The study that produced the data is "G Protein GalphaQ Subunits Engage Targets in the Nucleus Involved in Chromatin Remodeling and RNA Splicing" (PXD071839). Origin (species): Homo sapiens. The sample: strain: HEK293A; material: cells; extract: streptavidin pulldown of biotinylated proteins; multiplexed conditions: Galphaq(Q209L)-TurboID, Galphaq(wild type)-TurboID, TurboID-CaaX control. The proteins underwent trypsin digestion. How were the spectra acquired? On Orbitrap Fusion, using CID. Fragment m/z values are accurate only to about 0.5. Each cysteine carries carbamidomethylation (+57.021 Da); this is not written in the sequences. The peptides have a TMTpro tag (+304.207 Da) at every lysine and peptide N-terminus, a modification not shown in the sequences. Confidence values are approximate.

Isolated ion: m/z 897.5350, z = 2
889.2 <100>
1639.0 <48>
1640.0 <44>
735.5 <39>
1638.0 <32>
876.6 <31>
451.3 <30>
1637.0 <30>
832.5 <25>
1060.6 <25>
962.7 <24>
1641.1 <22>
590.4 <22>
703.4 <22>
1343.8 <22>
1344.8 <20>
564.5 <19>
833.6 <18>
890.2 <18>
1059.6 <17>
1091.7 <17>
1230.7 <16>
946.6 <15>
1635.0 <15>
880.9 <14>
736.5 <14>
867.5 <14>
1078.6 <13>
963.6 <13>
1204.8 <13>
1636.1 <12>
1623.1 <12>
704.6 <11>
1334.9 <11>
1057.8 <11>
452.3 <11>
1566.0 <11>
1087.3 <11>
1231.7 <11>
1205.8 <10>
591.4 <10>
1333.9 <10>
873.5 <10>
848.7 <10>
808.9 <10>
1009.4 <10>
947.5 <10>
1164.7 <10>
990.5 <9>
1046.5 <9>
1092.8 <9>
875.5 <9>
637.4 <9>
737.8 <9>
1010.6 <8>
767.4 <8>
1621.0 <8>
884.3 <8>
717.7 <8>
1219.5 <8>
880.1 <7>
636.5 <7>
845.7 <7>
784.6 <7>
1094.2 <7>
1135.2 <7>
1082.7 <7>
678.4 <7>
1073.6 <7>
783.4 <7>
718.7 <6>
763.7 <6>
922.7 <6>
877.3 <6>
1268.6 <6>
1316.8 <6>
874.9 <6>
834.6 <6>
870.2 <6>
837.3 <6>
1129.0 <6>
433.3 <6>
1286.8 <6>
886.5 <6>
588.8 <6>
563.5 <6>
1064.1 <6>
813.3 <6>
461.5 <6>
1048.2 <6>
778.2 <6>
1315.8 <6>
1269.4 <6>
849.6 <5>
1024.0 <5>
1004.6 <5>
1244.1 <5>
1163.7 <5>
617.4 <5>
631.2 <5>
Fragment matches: 451.3 is y1 +K, 564.5 is y2 +L, 678.4 is y3 +N, 735.5 is y4 +G, 848.7 is y5 +L, 962.7 is y6 +N, 1091.7 is y7 +E, 1204.8 is y8 +I, 1333.9 is y9 +E, 590.4 is b3 +GVE, 703.4 is b4 +I, 832.5 is b5 +E, 946.6 is b6 +N, 1059.6 is b7 +L, 1230.7 is b9 +GN, 1343.8 is b10 +L, 1073.6 is y7-H2O, 1316.8 is y9-NH3, 452.3 is y1 M+1, 591.4 is b3 M+1, 704.6 is b4 M+1, 736.5 is y4 M+1, 849.6 is y5 M+1, 947.5 is b6 M+1, 963.6 is y6 M+1, 1092.8 is y7 M+1, 1205.8 is y8 M+1, 1231.7 is b9 M+1, 1344.8 is b10 M+1
Interpretation: GVEIENLGNLK
ID confidence: 99%
Modifications: only the fixed ones
Elemental formula: C67[13C]14H138N16[15N]4O24
Explained intensity: 35%
Bonds covered: 9 of 10
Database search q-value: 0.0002
Organism: Homo sapiens
Order not shown by the fragments: G1-V2